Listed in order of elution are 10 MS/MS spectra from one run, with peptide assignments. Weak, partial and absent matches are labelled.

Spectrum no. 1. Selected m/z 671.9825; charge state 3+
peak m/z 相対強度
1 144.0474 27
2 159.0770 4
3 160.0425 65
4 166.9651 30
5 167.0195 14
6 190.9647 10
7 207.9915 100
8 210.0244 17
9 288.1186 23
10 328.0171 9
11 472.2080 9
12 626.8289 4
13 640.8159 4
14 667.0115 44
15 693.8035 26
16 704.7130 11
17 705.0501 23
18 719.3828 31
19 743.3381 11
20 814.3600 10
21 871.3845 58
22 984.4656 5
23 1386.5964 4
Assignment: AATGEVVSAEDLGGADVHC[+57.0215]R
Estimated confidence: highly likely, 90%
Explained peaks: 871.3845 = y8; 693.8035 = y13++; 288.1186 = internal TGE; 743.3381 = y14++; 814.3600 = y7; 472.2080 = y3; 984.4656 = y9; 1386.5964 = y13

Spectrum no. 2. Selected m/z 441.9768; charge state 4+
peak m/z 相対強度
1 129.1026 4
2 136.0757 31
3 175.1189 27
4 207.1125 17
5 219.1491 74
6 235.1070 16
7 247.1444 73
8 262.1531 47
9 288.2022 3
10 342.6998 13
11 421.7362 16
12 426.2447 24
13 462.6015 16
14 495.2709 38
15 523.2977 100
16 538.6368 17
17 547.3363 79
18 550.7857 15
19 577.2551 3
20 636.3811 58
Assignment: YALDNAQFSAHPFKR
Estimated confidence: almost certain, 99%
Explained peaks: 547.3363 = y4; 495.2709 = y8++; 136.0757 = imm. Y; 175.1189 = y1; 207.1125 = a2; 235.1070 = b2; 421.7362 = y7++; 550.7857 = y9-NH3++; 342.6998 = y5++; 577.2551 = b5

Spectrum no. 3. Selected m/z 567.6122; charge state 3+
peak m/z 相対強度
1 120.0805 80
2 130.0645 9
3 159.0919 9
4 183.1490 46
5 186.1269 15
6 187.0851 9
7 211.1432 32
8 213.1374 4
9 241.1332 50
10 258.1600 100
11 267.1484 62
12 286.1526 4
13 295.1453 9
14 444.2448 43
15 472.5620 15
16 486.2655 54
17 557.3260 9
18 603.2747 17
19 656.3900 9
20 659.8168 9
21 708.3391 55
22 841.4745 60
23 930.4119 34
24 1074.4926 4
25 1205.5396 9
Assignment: WVPLMMEGRDPNQK
Estimated confidence: highly likely, 90%
Explained peaks: 258.1600 = a2; 708.3391 = y12++; 486.2655 = y4; 603.2747 = y10++; 472.5620 = y12+++; 159.0919 = imm. W; 659.8168 = y11++; 1205.5396 = y10; 286.1526 = b2; 1074.4926 = y9

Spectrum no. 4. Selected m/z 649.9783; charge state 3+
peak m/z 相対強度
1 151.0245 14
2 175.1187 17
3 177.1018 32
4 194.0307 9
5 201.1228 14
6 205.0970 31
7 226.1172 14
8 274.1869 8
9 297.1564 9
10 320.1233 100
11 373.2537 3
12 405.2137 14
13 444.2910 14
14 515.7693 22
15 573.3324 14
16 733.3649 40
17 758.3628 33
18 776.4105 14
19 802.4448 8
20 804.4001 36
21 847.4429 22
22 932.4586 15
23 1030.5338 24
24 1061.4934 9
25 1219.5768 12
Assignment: GFDIPAGASAEQAC[+57.0215]EAVVR
Estimated confidence: almost certain, 99%
Explained peaks: 320.1233 = b3; 733.3649 = y6; 804.4001 = y7; 758.3628 = y15++; 177.1018 = a2; 205.0970 = b2; 175.1187 = y1; 932.4586 = y8; 444.2910 = y4; 573.3324 = y5; 226.1172 = internal PAG; 1219.5768 = y11; 1061.4934 = y9; 297.1564 = internal PAGA; 274.1869 = y2; 373.2537 = y3

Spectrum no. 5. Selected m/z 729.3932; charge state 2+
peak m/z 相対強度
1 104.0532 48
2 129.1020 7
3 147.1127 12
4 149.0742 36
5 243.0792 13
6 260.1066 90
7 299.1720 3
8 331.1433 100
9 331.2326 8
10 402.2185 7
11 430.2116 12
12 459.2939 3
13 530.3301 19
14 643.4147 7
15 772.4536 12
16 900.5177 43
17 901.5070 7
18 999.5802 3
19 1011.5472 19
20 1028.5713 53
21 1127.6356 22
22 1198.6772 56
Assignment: MQAVQQEIAQALK
Estimated confidence: almost certain, 99%
Explained peaks: 331.1433 = b3; 260.1066 = b2; 1198.6772 = y11; 1028.5713 = y9; 104.0532 = imm. M; 900.5177 = y8; 1127.6356 = y10; 530.3301 = y5; 1011.5472 = y9-NH3; 243.0792 = b2-NH3; 772.4536 = y7; 147.1127 = y1; 430.2116 = b4; 331.2326 = y3; 643.4147 = y6; 402.2185 = a4; 129.1020 = y1-H2O; 459.2939 = y4; 299.1720 = internal QAV

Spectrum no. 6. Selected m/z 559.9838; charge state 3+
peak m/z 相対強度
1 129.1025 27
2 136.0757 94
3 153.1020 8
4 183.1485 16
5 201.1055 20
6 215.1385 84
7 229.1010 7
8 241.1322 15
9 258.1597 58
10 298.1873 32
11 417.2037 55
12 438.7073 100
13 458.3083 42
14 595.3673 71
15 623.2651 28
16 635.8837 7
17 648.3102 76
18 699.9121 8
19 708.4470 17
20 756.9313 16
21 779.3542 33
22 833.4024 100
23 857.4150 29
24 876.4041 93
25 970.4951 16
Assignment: LRSDDQAALLHLLGR
Estimated confidence: highly likely, 90%
Explained peaks: 595.3673 = y5; 458.3083 = y4; 298.1873 = y5++; 857.4150 = b8; 708.4470 = y6; 970.4951 = b9

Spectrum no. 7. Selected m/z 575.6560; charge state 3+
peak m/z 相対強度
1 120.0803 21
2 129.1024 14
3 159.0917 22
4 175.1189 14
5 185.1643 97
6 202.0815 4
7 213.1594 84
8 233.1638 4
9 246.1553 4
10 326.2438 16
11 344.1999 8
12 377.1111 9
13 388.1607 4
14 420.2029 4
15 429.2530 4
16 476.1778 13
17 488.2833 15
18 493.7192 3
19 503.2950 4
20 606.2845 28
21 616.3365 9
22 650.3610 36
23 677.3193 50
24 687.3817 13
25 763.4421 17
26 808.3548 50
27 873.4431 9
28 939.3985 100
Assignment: LVLIGQDLDAAQLEAR
Estimated confidence: almost certain, 99%
Explained peaks: 185.1643 = a2; 213.1594 = b2; 326.2438 = b3; 488.2833 = y4; 175.1189 = y1; 687.3817 = y6; 616.3365 = y5; 873.4431 = y8; 246.1553 = y2

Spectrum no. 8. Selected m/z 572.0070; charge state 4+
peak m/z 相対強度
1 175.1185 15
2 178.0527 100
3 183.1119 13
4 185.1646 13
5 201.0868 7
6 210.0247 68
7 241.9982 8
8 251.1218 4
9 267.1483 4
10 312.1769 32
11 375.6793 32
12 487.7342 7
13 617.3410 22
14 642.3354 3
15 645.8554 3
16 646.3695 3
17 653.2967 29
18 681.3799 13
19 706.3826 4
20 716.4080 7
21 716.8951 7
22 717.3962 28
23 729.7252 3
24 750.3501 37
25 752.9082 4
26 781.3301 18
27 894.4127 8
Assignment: SPDHC[+57.0215]LALFFMDTPPEDHR
Estimated confidence: highly likely, 90%
Explained peaks: 750.3501 = y6; 375.6793 = y6++; 312.1769 = y2; 653.2967 = y5; 781.3301 = b7; 175.1185 = y1; 894.4127 = b8

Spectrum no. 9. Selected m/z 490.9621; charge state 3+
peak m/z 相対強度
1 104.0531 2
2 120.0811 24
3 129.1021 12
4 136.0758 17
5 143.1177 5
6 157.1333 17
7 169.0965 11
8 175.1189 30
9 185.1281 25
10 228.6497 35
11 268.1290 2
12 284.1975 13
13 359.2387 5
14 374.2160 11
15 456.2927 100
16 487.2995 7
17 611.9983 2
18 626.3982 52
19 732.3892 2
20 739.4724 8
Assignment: LAVYPSTLGLPALR
Estimated confidence: about even, 50%
Alternatives: LAVYPSTIGLPALR, about even, 50%
Mass alone cannot separate the I and L versions.
Explained peaks (first sequence): 456.2927 = y4; 626.3982 = y6; 228.6497 = y4++; 175.1189 = y1; 185.1281 = b2; 136.0758 = imm. Y; 157.1333 = a2; 284.1975 = b3; 169.0965 = internal PA; 359.2387 = y3; 732.3892 = b7

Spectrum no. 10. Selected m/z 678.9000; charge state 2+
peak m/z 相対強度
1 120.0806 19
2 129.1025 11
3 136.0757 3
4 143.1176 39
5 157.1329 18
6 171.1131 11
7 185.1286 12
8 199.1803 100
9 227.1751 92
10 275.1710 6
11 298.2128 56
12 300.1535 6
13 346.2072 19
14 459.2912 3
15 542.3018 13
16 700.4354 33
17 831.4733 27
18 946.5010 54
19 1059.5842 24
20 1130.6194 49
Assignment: LLALDMGALIAGAK
Estimated confidence: almost certain, 99%
Explained peaks: 199.1803 = a2; 227.1751 = b2; 298.2128 = b3; 946.5010 = y10; 1130.6194 = y12; 700.4354 = y8; 831.4733 = y9; 1059.5842 = y11; 346.2072 = y4; 157.1329 = internal LA-CO; 185.1286 = internal LA; 129.1025 = y1-H2O; 300.1535 = internal ALD; 275.1710 = y3; 459.2912 = y5

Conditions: The specimen is from Pseudomonas putida KT2440. Sample details: strain: PaW85 (KT2440 isogenic); material: whole cells; genotype: truA deletion; medium: M9 glucose + casamino acids; time: mid-log phase. Proteins were digested with trypsin. Acquired on LTQ Orbitrap XL.